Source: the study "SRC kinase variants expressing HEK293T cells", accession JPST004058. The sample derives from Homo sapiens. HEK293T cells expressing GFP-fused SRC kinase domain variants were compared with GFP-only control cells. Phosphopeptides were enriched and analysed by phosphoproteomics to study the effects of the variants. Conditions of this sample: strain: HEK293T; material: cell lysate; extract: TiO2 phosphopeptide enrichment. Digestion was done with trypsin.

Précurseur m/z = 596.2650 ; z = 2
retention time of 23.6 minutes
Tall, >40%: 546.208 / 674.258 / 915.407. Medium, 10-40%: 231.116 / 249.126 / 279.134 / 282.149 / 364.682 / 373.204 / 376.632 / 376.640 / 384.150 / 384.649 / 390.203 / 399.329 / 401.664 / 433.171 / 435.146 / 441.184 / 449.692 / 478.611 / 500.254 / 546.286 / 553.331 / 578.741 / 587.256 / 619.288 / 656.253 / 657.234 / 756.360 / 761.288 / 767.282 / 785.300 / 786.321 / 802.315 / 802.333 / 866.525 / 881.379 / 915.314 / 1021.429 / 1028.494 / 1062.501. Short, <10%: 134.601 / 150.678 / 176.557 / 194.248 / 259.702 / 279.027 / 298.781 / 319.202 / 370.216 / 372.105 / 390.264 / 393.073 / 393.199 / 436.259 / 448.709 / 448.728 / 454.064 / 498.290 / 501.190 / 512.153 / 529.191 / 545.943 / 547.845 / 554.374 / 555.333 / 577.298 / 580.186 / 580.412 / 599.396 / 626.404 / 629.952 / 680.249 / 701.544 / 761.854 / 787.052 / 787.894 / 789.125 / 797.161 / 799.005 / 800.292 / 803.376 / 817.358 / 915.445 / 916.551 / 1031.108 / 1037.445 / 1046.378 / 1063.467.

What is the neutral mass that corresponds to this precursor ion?
It is 1190.515 Da, since (m/z − 1.00728) × 2 gives that value.

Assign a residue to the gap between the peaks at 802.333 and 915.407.
Taking the difference yields 113.074, in agreement with leucine or isoleucine (L/I), residue mass 113.084.

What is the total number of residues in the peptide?
A total of 8 residues.

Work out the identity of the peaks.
[(546.208, "y3+"), (674.258, "y4+"), (802.333, "y5+"), (401.664, "y5++"), (915.407, "y6+"), (390.203, "b3+"), (529.191, "y3-NH3+"), (656.253, "y4-H2O+"), (657.234, "y4-NH3+"), (785.300, "y5-NH3+"), (449.692, "y6-NH3++"), (500.254, "b4-H2O+"), (756.360, "b6-H2O+"), (249.126, "a2+"), (587.256, "precursor-H2O++")]

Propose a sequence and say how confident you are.
EFLQQQY[+79.9663]R
Estimated confidence: secure, 98%
Other candidates: none close

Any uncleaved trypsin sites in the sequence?
No missed sites.

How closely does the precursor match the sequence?
theoretical_mz=596.2633; error=+2.8 ppm.

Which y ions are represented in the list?
y3, y4, y5 and y6.